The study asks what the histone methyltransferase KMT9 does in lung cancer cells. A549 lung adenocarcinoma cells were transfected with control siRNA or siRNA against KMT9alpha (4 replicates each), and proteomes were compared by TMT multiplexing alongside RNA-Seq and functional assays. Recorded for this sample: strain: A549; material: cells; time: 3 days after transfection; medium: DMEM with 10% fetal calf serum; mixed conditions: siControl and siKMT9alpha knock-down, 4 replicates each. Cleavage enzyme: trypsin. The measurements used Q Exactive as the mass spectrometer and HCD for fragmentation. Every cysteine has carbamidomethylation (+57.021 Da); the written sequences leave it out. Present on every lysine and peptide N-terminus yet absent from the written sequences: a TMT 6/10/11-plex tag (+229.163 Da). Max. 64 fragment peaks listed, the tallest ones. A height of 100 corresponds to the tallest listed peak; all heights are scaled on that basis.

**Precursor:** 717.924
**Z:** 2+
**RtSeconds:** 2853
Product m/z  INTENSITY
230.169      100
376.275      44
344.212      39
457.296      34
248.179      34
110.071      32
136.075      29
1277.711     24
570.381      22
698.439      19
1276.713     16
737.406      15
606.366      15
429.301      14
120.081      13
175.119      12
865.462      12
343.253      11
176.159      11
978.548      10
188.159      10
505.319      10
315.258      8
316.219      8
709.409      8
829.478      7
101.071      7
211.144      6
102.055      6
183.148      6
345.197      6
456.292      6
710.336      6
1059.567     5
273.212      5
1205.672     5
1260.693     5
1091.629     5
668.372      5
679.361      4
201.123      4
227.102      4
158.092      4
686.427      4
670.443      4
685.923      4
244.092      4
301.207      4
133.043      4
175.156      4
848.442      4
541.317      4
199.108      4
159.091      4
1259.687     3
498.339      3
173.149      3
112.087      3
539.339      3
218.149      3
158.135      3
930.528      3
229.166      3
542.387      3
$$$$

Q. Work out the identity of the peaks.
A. y1 (376.275), y2 (505.319), y3 (606.366), y4 (737.406), y5 (865.462), y6 (978.548), y7 (1091.629), b1 (344.212), b2 (457.296), b3 (570.381), b4 (698.439), b5 (829.478), b6 (930.528), b7 (1059.567), y5-NH3 (848.442), a1 (316.219), a2 (429.301), a3 (542.387), a4 (670.443), prec-NH3²⁺ (709.409), immonium Q (101.071), immonium E (102.055), intact tag (230.169)

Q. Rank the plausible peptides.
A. NLLQMTEK 0.99